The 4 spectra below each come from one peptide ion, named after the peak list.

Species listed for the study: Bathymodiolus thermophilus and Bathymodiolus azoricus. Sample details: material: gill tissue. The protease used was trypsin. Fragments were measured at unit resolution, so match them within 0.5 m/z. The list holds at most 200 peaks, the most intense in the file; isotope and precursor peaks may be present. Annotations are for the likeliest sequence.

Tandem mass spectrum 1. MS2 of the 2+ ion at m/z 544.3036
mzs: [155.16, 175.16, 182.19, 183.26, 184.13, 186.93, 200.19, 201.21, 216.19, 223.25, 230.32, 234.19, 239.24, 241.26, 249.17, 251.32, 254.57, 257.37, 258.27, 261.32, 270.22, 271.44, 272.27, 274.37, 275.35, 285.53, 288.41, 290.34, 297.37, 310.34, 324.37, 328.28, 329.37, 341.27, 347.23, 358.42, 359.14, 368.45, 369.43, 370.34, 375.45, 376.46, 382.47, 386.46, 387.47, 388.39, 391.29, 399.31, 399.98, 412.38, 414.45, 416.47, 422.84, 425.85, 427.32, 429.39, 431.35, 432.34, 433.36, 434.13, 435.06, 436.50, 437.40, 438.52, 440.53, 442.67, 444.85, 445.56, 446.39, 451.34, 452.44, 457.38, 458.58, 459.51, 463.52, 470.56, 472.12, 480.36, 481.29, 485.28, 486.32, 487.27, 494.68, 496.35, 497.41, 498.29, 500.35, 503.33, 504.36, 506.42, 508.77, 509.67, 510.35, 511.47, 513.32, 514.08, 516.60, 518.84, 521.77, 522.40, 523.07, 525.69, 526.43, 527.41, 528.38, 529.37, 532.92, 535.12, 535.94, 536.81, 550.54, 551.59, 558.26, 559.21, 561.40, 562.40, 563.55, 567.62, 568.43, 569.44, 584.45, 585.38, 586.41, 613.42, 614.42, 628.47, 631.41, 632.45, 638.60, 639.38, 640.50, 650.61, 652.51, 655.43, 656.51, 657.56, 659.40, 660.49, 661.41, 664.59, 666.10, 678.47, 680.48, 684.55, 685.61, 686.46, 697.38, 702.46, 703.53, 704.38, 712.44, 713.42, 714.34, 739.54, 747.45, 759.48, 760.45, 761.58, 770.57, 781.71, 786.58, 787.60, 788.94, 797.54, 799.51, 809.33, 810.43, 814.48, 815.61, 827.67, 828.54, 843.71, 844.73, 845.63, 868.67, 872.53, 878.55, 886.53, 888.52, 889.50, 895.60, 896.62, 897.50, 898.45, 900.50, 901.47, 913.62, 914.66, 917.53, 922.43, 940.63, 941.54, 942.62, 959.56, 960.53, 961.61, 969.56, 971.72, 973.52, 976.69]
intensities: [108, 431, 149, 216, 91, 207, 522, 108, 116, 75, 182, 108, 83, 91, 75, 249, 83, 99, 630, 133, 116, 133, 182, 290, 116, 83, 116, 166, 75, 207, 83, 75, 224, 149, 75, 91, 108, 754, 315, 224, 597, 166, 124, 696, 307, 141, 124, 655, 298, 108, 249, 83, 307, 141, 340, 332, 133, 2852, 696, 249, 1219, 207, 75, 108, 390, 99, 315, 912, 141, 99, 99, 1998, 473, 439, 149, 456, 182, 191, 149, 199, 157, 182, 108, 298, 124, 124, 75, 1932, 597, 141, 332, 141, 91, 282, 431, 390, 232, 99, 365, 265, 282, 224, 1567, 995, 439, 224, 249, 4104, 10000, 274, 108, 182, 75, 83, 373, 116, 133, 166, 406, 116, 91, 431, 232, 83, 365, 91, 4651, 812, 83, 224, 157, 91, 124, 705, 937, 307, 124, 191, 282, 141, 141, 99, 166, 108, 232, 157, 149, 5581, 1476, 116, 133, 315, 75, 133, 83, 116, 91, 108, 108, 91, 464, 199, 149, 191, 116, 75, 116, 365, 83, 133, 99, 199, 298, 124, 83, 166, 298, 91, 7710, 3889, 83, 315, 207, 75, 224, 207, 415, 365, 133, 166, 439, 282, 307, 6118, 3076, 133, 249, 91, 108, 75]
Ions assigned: 175.16: y(1); 183.26: b(2)-17; 200.19: b(2); 274.37: y(2); 375.45: y(3); 376.46: y(3) M+1; 429.39: a(4); 432.34: y(4); 433.36: y(4) M+1; 457.38: b(4); 458.58: b(4) M+1; 503.33: y(5); 504.36: y(5) M+1; 535.12: precursor-18(2+); 568.43: b(5)-17; 569.44: b(5)-17 M+1; 585.38: b(5); 614.42: y(6)-17; 631.41: y(6); 632.45: y(6) M+1; 639.38: b(6)-17; 656.51: b(6); 657.56: b(6) M+1; 702.46: y(7); 703.53: y(7) M+1; 713.42: b(7); 714.34: b(7) M+1; 814.48: b(8); 815.61: b(8) M+1; 888.52: y(8); 889.50: y(8) M+1; 896.62: b(9)-17; 897.50: b(9)-17 M+1; 913.62: b(9); 959.56: y(9); 960.53: y(9) M+1
Best match: KAWAQAGTVR (confidence 0.99)

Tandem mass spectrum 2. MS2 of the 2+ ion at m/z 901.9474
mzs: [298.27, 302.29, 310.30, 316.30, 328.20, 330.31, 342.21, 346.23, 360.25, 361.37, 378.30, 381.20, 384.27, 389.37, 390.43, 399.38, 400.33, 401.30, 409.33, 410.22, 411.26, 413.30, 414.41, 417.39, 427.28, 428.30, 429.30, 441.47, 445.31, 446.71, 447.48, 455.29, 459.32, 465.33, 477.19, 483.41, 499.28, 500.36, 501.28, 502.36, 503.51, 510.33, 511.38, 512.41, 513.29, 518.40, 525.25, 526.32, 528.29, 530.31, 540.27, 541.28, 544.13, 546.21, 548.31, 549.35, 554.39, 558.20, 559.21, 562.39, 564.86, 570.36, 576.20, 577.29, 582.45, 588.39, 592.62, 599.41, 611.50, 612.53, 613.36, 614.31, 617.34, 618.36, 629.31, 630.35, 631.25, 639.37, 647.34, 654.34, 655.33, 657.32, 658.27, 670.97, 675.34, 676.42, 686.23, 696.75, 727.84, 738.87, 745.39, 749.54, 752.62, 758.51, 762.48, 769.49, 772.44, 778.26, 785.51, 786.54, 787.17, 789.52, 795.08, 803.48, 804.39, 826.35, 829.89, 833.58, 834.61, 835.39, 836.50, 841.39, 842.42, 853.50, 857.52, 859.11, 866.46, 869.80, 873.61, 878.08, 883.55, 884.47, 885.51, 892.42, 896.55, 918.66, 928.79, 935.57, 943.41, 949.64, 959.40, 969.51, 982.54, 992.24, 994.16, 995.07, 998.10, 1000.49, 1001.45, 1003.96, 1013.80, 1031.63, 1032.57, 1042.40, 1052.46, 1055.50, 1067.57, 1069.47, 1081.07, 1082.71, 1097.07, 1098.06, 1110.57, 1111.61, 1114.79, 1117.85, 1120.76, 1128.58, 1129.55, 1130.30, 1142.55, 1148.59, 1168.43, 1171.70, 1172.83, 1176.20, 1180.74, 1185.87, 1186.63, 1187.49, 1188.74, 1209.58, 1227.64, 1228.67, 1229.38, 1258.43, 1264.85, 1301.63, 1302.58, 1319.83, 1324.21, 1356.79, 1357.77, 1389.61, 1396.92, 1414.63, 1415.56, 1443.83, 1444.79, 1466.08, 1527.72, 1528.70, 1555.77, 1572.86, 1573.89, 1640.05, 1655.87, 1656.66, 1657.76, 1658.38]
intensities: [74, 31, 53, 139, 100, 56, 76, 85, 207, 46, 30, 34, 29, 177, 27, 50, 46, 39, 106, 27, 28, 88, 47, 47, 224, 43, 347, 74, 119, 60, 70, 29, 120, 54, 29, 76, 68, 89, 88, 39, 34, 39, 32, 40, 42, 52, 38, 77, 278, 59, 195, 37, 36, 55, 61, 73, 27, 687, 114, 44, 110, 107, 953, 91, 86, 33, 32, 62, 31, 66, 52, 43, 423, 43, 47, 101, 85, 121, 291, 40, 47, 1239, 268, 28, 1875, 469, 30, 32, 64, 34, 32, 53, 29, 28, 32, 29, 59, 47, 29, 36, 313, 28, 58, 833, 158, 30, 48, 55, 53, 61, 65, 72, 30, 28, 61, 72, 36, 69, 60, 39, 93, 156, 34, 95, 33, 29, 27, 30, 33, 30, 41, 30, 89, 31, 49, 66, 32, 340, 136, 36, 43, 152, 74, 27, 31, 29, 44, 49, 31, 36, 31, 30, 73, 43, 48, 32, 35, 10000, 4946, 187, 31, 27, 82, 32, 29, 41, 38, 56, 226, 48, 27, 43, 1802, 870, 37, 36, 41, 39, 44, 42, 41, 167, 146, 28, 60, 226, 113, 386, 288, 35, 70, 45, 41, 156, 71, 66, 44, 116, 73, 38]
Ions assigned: 360.25: b(3); 361.37: b(3) M+1; 429.30: b(4)-18; 558.20: b(5)-18; 559.21: b(5)-18 M+1; 576.20: b(5); 577.29: b(5) M+1; 617.34: y(5); 618.36: y(5) M+1; 647.34: a(6); 657.32: b(6)-18; 675.34: b(6); 676.42: b(6) M+1; 787.17: y(13)(2+); 803.48: y(6); 804.39: y(6) M+1; 1000.49: b(9); 1001.45: b(9) M+1; 1128.58: y(9); 1129.55: y(9) M+1; 1186.63: b(10); 1187.49: b(10) M+1; 1227.64: y(10); 1228.67: y(10) M+1; 1414.63: b(12); 1415.56: b(12) M+1; 1443.83: y(12); 1444.79: y(12) M+1
Best match: MVESEVPEVWDILEK (confidence 0.99)

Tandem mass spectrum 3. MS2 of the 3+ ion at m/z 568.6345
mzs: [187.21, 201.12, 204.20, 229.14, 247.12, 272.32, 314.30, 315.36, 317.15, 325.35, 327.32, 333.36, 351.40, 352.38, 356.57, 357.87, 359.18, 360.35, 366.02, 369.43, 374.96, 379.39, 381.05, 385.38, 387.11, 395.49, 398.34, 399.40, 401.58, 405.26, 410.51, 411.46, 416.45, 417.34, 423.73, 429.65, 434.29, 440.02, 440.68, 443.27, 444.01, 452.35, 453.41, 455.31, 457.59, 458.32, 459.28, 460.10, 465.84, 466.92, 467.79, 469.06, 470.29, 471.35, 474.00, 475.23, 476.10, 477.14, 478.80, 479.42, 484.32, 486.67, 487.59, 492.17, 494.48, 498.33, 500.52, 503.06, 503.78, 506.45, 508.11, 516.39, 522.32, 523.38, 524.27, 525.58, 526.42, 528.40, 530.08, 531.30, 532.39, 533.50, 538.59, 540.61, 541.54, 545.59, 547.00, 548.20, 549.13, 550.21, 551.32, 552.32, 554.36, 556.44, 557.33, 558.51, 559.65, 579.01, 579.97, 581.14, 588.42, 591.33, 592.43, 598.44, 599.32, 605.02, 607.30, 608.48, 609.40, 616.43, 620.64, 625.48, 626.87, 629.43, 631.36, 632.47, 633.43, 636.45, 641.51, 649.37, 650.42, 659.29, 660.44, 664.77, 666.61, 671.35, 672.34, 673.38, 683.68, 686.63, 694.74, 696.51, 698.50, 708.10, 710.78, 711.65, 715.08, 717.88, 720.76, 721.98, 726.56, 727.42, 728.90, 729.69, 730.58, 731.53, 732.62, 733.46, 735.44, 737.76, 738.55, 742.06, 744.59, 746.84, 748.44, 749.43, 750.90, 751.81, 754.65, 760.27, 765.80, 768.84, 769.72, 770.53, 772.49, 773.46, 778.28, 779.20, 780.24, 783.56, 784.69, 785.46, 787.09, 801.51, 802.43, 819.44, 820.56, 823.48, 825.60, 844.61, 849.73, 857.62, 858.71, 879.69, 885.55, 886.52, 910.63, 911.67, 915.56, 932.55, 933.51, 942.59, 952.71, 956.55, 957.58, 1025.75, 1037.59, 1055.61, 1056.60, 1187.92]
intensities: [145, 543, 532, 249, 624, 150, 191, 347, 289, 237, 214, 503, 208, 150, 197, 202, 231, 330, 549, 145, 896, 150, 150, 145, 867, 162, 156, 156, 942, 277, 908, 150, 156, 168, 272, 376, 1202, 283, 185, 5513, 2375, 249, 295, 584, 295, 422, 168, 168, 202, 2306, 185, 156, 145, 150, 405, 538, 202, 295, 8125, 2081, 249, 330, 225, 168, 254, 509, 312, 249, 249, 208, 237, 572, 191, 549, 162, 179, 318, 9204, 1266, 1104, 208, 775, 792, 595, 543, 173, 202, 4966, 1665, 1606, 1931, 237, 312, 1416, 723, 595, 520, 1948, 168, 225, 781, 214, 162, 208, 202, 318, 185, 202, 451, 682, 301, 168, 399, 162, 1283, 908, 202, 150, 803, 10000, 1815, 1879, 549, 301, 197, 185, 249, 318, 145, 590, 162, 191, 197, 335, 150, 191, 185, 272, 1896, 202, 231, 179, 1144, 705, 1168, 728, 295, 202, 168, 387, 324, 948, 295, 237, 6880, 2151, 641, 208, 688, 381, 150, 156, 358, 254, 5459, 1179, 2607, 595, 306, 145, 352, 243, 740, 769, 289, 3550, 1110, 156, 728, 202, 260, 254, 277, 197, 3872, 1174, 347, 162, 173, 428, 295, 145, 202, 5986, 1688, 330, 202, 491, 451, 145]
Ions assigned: 204.20: y(2); 247.12: b(2); 374.96: y(7)(2+); 410.51: y(8)(2+); 434.29: y(4); 443.27: b(8)(2+); 466.92: y(9)(2+); 475.23: b(4); 476.10: b(4) M+1; 478.80: b(9)(2+); 528.40: b(10)(2+); 548.20: y(5); 549.13: y(5) M+1; 579.01: b(11)(2+); 631.36: y(6)-18 or a(6); 649.37: y(6); 650.42: y(6) M+1; 659.29: b(6); 660.44: b(6) M+1; 742.06: b(14)-18(2+); 748.44: y(7); 749.43: y(7) M+1; 772.49: b(7); 773.46: b(7) M+1; 819.44: y(8); 820.56: y(8) M+1; 885.55: b(8); 886.52: b(8) M+1; 932.55: y(9); 933.51: y(9) M+1; 956.55: b(9); 957.58: b(9) M+1; 1055.61: b(10)
Best match: MDLDIALLAVTNTEGK (confidence 0.99)

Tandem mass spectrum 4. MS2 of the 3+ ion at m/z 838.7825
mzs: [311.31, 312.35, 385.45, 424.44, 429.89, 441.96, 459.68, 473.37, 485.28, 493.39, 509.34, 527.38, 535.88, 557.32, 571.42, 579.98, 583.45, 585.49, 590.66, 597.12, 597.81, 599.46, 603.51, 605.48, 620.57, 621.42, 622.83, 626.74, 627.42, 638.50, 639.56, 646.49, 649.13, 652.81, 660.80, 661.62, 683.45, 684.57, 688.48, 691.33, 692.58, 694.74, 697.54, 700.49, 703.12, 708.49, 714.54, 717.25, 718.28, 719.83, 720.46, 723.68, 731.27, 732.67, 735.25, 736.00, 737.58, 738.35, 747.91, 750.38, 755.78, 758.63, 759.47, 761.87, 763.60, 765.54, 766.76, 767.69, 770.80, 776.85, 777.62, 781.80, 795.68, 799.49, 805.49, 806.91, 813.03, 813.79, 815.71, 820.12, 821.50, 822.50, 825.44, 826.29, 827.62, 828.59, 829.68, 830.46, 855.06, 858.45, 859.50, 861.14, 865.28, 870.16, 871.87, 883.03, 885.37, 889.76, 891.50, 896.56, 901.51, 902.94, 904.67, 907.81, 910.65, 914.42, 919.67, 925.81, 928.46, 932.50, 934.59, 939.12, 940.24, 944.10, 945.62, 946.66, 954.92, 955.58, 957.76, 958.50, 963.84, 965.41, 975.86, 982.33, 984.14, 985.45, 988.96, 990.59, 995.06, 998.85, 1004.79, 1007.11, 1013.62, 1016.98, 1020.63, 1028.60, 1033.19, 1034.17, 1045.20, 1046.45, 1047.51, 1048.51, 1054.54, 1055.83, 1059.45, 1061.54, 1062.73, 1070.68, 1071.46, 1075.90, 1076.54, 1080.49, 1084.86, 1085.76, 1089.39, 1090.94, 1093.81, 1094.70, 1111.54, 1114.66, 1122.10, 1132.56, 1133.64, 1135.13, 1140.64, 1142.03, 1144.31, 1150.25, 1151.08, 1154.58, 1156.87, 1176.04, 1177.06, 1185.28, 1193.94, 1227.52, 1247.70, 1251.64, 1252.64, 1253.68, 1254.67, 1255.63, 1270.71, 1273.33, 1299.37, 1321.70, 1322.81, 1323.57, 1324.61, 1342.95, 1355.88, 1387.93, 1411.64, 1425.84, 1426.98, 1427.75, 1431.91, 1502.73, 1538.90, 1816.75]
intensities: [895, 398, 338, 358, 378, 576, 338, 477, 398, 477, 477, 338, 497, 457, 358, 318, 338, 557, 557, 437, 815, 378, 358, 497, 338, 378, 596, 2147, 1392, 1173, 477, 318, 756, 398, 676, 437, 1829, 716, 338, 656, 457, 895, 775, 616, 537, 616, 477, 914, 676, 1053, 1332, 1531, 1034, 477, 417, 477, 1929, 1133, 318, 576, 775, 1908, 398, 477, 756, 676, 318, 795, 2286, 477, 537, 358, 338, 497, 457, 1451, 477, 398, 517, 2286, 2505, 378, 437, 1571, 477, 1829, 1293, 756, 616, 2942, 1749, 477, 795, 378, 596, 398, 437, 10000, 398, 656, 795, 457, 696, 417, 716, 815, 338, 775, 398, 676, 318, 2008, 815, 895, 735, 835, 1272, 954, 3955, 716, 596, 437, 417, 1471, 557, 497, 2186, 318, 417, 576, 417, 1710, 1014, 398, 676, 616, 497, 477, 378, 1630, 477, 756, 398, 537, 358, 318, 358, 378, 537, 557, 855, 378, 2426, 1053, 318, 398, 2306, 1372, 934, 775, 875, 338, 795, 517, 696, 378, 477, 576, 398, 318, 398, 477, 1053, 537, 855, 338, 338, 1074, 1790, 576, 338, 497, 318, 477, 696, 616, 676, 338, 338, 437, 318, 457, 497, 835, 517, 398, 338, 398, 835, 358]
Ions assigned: 638.50: b(6); 639.56: b(6) M+1; 720.46: b(7)-17; 731.27: y(14)(2+); 737.58: b(7); 820.12: b(16)-18(2+); 858.45: y(8); 859.50: y(8) M+1; 889.76: y(17)(2+); 939.12: y(18)(2+); 945.62: y(9); 988.96: y(19)(2+); 1046.45: y(10); 1047.51: y(10) M+1; 1054.54: b(10); 1093.81: y(21)(2+); 1111.54: b(11); 1321.70: b(13)
Best match: NTLPIVVDTTGPLFTSPTAVDVEK (confidence 0.99)